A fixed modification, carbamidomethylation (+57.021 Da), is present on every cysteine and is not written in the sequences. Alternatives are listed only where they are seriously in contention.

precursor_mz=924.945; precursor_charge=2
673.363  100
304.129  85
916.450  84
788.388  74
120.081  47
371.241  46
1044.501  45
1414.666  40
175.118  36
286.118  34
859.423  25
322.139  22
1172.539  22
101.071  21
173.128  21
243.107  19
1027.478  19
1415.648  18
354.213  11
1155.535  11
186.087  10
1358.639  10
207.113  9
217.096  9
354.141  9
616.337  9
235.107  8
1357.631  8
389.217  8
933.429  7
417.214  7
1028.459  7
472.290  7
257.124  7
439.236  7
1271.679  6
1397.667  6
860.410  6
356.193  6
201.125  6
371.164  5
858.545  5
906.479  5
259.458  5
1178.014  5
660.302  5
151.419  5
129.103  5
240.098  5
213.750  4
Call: FSSIGGQQQGAN[Deamidated]GGSTPVR
Confidence in the match: firm
Calculated mass: 1847.8762 Da
Bonds covered: 13 of 18
Protein match: Serine/threonine-protein phosphatase 2A 56 kDa regulatory subunit (NCU03786, Q7S7P2)
Position in protein: 94-112
Species: Neurospora crassa
Residues whose order the peaks leave open: F1-S2, G6-Q8, G14-S15, P17-V18
Assignments:
673.363  100 [y7]
304.129  85 [b3-H2O]
916.450  84 [y10]
788.388  74 [y8]
120.081  47 [Imm-F]
371.241  46 [y3]
1044.501  45 [y11]
1414.666  40 [y15]
175.118  36 [y1]
286.118  34 [n/a]
859.423  25 [y9]
322.139  22 [b3]
1172.539  22 [n/a]
101.071  21 [Imm-Q]
173.128  21 [int SI-CO]
243.107  19 [int GGQ]
1027.478  19 [y11-NH3]
1415.648  18 [n/a]
354.213  11 [y3-NH3]
1155.535  11 [y12-NH3]
186.087  10 [int GQ]
1358.639  10 [y14 isotope]
207.113  9 [a2]
217.096  9 [b2-H2O]
354.141  9 [n/a]
616.337  9 [y6]
235.107  8 [b2]
1357.631  8 [y14]
389.217  8 [n/a]
933.429  7 [b9]
417.214  7 [b4-H2O]
1028.459  7 [n/a]
472.290  7 [y4]
257.124  7 [int QQ]
439.236  7 [n/a]
1271.679  6 [n/a]
1397.667  6 [n/a]
860.410  6 [n/a]
356.193  6 [int IGGQ]
201.125  6 [int SI]
371.164  5 [int GGQQ]
858.545  5 [n/a]
906.479  5 [n/a]
259.458  5 [n/a]
1178.014  5 [n/a]
660.302  5 [b7-NH3]
151.419  5 [n/a]
129.103  5 [n/a]
240.098  5 [n/a]
213.750  4 [n/a]

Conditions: Source organism: Neurospora crassa. Recorded for this sample: strain: FGSC 2489; genotype: wild type; medium: Vogel's salts, pre-grown on 2% sucrose; treatment: glucomannodextrins; dose: 2 mM; time: 2 minute. Cleaved with trypsin. The peptides were measured on Q Exactive.